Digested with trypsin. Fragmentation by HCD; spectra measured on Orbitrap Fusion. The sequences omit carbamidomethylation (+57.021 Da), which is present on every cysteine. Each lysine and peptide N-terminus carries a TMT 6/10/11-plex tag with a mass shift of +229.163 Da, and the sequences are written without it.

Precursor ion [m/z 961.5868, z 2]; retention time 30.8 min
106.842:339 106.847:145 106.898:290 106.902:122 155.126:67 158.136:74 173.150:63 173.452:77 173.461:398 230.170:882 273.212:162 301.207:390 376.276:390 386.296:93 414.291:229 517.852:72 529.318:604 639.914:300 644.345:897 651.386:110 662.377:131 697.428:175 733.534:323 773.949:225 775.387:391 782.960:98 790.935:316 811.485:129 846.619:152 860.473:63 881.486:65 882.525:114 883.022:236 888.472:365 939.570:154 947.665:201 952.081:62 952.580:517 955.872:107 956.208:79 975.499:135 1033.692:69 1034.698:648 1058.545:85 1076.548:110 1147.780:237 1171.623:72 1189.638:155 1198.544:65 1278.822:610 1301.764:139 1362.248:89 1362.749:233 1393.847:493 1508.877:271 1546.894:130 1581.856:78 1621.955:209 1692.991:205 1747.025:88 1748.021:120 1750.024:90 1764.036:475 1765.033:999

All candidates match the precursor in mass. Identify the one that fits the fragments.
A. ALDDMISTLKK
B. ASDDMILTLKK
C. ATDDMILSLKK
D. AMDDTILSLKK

Select A (ALDDMISTLKK).

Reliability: 99%
Fragment ions: 230.170 whole tag, 273.212 a1, 301.207 b1, 376.276 y1, 386.296 a2, 414.291 b2, 517.852 y5++, 529.318 b3, 639.914 y7++, 644.345 b4, 697.428 y8++, 733.534 y2, 773.949 b10++, 775.387 b5, 811.485 y10++, 846.619 y3, 860.473 a6, 888.472 b6, 947.665 y4, 952.580 p-H2O++, 975.499 b7, 1034.698 y5, 1058.545 b8-H2O, 1076.548 b8, 1147.780 y6, 1171.623 b9-H2O, 1189.638 b9, 1278.822 y7, 1393.847 y8, 1508.877 y9, 1546.894 b10, 1621.955 y10